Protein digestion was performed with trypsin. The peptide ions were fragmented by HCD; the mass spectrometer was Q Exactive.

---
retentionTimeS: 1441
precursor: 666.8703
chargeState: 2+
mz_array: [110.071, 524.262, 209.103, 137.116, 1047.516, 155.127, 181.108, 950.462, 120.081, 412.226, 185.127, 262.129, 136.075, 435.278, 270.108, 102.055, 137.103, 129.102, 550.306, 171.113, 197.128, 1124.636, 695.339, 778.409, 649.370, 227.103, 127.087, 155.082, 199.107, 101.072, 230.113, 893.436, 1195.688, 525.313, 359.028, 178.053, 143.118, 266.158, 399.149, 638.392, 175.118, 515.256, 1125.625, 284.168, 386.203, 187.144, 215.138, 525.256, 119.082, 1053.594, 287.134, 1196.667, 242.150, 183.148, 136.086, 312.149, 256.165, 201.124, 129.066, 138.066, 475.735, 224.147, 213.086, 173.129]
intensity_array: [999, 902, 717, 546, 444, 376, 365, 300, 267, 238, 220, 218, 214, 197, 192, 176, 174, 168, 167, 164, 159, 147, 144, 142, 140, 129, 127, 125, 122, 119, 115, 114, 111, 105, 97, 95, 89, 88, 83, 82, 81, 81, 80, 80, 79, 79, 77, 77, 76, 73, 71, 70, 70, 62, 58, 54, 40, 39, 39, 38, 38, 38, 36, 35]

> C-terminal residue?
Lysine, written K.

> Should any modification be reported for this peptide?
Yes. Modification list: a heavy SILAC label on K13.

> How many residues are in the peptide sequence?
Peptide length = 13 residues.

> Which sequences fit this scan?
HAASTVQILGAEK(+8)
Match confidence: almost certain, 99%

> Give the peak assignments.
155.127 [y1], 284.168 [y2], 412.226 [y4], 525.313 [y5], 638.392 [y6], 1053.594 [y10], 1124.636 [y11], 1195.688 [y12], 209.103 [b2], 695.339 [b7], 137.116 [y1-18], 266.158 [y2-18], 262.129 [b3-18], 181.108 [a2], 230.113 [AAS internal], 242.150 [LGA internal], 101.072 [Q immonium], 102.055 [E immonium], 110.071 [H immonium]